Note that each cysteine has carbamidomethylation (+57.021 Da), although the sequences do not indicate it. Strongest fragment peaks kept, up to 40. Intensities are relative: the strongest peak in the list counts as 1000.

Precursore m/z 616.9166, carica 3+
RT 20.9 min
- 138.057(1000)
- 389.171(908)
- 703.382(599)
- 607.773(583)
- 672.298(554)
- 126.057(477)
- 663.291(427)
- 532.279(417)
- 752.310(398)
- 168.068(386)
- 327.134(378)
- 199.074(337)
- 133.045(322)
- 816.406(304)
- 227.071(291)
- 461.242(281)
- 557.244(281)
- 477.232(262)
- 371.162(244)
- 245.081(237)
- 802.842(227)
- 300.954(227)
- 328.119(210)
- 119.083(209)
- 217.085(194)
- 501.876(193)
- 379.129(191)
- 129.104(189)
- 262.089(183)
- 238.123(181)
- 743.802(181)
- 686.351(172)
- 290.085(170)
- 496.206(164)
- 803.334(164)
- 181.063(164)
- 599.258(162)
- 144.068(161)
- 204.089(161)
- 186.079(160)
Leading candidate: EDTCETCHGNGAKPGTD
Confidence: 90%
Mods: only the fixed ones
Calculated mass: 1847.7050 Da
Explained intensity: 48%
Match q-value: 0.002
Protein match: Chaperone protein DnaJ (dnaJ, A0AAW9K179)
Protein positions: 151-167
Neutral mass: 1847.728 Da
Termini: one end was not made by the enzyme
Peak identities: imm C(cam) = 133.05; a(2) = 217.09; b(2)-H2O = 227.07; b(2) = 245.08; b(3)-H2O = 328.12; y(4)-H2O = 371.16; y(4) = 389.17; y(10)(2+) = 477.23; y(14)(3+) = 501.88; y(11)(2+) = 557.24; y(12)-NH3(2+) = 599.26; y(12)(2+) = 607.77; y(13)-H2O(2+) = 663.29; y(13)(2+) = 672.30; y(14)-NH3(2+) = 743.80; y(14)(2+) = 752.31; y(15)(2+) = 802.84; y(9) = 816.41

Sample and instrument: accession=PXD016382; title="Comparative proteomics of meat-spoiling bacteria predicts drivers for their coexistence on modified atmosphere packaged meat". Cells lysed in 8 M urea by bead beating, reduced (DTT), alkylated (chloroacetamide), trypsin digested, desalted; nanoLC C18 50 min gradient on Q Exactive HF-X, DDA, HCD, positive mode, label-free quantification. Sample conditions: material: bacterial cells; medium: meat simulation medium; time: exponential growth phase. The protease here was trypsin. MS2 spectra: HCD, acquired on Q Exactive HF-X.